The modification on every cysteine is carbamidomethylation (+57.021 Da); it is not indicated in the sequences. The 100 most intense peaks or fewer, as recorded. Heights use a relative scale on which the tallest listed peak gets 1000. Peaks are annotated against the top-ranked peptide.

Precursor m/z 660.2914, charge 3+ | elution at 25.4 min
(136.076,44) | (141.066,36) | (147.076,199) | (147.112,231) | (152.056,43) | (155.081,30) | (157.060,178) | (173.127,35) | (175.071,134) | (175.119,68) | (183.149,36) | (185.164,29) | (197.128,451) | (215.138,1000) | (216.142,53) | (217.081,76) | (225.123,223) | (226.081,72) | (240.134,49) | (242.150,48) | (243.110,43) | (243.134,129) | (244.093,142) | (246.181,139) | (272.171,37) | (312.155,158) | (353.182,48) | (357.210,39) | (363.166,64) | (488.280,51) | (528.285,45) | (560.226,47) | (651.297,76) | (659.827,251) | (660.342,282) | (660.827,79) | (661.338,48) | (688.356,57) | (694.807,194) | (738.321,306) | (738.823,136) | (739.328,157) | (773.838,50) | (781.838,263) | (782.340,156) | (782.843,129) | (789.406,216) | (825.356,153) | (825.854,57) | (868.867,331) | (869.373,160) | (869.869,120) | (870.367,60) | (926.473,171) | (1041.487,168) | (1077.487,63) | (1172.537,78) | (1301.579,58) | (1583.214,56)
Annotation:
y1 +K	147.112
y2 +V	246.181
y4 +NQ	488.280
y6 +EA	688.356
y7 +T	789.406
y8 +H	926.473
y9 +D	1041.487
y10 +M	1172.537
y11 +E	1301.579
y11++	651.297
y12++ +S	694.807
y13++ +S	738.321
y14++ +S	781.838
y15++ +S	825.356
y16++ +S	868.867
b2 +EL	243.134
y3-NH3	357.210
b2-H2O	225.123
b3-H2O	312.155
a2	215.138
internal SS-CO	147.076
internal SS-H2O	157.060
internal SS	175.071
internal SE	217.081
internal NQ	243.110
a2 isotope	216.142
y13++ isotope	738.823
y13++ 2nd isotope	739.328
y14++ isotope	782.340
y14++ 2nd isotope	782.843
y15++ isotope	825.854
y16++ isotope	869.373
y16++ 2nd isotope	869.869
y16++ 3rd isotope	870.367
Peptide: ELSSSSSEMDHTEANQVK, probability 90%
Calculated monoisotopic mass: 1977.8586 Da | Share of listed intensity explained: 73% | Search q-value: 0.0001 | Protein: Syntaxin 6/10/61 N-terminal domain-containing protein (PANT1444_LOCUS11528, A0A7S0HJV5) | Protein positions: 42-59 | Protein's organism: Phaeocystis antarctica

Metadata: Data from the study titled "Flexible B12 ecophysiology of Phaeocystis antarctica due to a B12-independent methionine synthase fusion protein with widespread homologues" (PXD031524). The biological source of the sample is Phaeocystis antarctica. The sample was digested using trypsin. The data come from Q Exactive.